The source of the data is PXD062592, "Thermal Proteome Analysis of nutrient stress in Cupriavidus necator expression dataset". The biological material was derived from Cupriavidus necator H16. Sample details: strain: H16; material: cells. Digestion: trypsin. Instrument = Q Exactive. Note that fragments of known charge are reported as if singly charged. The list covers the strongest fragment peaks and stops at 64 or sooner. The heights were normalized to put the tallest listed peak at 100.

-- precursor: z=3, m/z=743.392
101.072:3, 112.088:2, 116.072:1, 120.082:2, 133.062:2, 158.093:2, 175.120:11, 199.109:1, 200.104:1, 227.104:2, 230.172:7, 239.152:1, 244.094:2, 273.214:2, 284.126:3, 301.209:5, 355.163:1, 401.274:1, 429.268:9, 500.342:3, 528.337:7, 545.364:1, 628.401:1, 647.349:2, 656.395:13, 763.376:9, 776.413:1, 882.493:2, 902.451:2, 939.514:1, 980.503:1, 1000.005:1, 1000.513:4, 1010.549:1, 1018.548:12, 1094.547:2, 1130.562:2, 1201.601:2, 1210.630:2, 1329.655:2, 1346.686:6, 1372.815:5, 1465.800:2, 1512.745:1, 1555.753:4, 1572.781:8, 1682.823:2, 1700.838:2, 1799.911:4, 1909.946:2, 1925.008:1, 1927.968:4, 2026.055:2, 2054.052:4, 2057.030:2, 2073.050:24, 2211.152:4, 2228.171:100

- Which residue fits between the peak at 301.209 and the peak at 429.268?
  The gap amounts to 128.059; the matching residue is glutamine (Q) at residue mass 128.059.

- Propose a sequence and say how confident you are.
  [+229.1629]-AQVQPEGAAEVRPYAQER, 0.99

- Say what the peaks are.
  101.072  immonium Q
112.088  immonium R-NH3
158.093  y1-NH3
175.120  y1
199.109  int. PE-CO
200.104  int. AQ
227.104  int. PE
230.172  cleaved tag
273.214  a1
284.126  int. PEG
301.209  b1
355.163  int. QPE
401.274  a2
429.268  b2
500.342  a3
528.337  b3
628.401  a4
656.395  b4
763.376  y6
882.493  b6
902.451  y7-NH3
939.514  b7
1010.549  b8
1018.548  y8
1130.562  y9-NH3
1201.601  y10-NH3
1210.630  b10
1329.655  y12-NH3
1346.686  y12
1465.800  b12
1555.753  y14-NH3
1572.781  y14
1682.823  y15-H2O
1700.838  y15
1799.911  y16
1909.946  y17-H2O
1925.008  b16
1927.968  y17
2026.055  a17
2054.052  b17
2228.171  p